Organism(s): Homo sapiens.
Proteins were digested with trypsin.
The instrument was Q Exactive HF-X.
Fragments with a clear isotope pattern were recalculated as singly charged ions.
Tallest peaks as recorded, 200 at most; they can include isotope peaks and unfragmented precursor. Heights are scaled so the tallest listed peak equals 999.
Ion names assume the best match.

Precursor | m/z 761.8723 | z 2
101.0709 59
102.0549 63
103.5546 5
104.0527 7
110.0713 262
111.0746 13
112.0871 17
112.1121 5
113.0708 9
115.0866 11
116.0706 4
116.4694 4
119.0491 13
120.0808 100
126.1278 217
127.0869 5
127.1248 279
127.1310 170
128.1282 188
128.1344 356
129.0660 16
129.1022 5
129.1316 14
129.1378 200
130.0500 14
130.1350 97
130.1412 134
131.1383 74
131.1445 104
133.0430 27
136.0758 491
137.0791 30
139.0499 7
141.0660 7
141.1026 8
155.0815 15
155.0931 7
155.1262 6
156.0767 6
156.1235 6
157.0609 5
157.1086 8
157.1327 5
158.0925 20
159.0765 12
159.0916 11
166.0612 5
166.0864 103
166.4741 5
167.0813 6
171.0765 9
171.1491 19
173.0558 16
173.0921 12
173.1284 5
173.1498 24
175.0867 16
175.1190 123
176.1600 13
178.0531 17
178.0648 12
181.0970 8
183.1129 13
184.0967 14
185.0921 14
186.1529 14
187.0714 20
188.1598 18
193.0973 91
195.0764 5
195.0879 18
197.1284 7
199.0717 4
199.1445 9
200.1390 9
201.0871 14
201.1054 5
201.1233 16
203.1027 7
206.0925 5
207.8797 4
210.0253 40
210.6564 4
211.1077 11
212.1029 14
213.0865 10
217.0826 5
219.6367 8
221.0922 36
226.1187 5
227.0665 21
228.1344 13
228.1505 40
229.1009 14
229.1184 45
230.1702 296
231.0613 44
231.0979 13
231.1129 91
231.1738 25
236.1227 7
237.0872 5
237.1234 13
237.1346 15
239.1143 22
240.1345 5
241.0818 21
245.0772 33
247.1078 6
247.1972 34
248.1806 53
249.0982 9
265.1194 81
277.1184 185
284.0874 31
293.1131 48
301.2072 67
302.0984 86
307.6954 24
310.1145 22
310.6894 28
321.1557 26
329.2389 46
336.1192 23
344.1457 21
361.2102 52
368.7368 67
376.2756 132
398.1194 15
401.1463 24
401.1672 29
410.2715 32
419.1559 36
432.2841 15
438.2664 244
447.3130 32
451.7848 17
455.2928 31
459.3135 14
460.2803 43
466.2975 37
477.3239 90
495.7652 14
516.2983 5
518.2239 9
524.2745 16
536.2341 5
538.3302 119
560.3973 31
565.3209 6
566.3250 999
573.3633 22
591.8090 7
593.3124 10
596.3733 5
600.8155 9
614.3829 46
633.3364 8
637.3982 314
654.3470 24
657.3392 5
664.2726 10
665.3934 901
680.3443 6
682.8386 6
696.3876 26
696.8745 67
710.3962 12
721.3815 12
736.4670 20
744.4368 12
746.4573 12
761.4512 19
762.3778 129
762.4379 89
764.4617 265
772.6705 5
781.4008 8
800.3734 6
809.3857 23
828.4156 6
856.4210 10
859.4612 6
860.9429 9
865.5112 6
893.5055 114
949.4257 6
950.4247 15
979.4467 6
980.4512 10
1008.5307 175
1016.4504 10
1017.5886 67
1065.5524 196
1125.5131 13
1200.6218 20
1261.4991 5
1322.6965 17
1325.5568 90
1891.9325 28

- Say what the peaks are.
  166.0864 (y1); 301.2072 (b1); 438.2664 (b2); 566.3250 (b3); 665.3934 (b4); 764.4617 (b5); 893.5055 (b6); 1008.5307 (b7); 1065.5524 (b8); 277.1184 (y2-H2O); 746.4573 (b5-H2O); 495.7652 (b7-H2O++); 524.2745 (b8-H2O++); 410.2715 (a2); 538.3302 (a3); 637.3982 (a4); 736.4670 (a5); 865.5112 (a6); 171.1491 (int. VV-CO); 173.0558 (int. DG); 193.0973 (int. GY-CO); 199.1445 (int. VV); 200.1390 (int. QV-CO); 201.1233 (int. VE-CO); 211.1077 (int. VE-H2O); 217.0826 (int. ED-CO); 221.0922 (int. GY); 227.0665 (int. ED-H2O); 228.1344 (int. QV); 229.1184 (int. VE); 245.0772 (int. ED); 265.1194 (int. YE-CO); 284.0874 (int. EDG-H2O); 293.1131 (int. YE); 302.0984 (int. EDG); 336.1192 (int. DGY); 344.1457 (int. VED); 401.1672 (int. VEDG); 101.0709 (immonium Q); 102.0549 (immonium E); 110.0713 (immonium H); 120.0808 (immonium F); 136.0758 (immonium Y); 230.1702 (intact tag); 126.1278 (reporter ion); 127.1248 (reporter ion); 127.1310 (reporter ion); 128.1282 (reporter ion); 128.1344 (reporter ion); 129.1316 (reporter ion); 129.1378 (reporter ion); 130.1350 (reporter ion); 130.1412 (reporter ion); 131.1383 (reporter ion); 131.1445 (reporter ion); 111.0746 (immonium H isotope); 137.0791 (immonium Y isotope)

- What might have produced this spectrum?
  [+229.1629]-AHQVVEDGYEF
Reliability: very strong

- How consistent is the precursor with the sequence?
  The computed m/z is 761.8724; the error is therefore -0.1 ppm.

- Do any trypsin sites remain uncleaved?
  Zero missed sites.

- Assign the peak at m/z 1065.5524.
  The ion b8 gives the peak at m/z 1065.5524; it corresponds to the first 8 residues (AHQVVEDG), charge 1+.

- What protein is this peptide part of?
  Serine/threonine-protein phosphatase PP1-alpha catalytic subunit (PPP1CA, P62136), residues 247 to 257 (other genes whose proteins hold it: 2).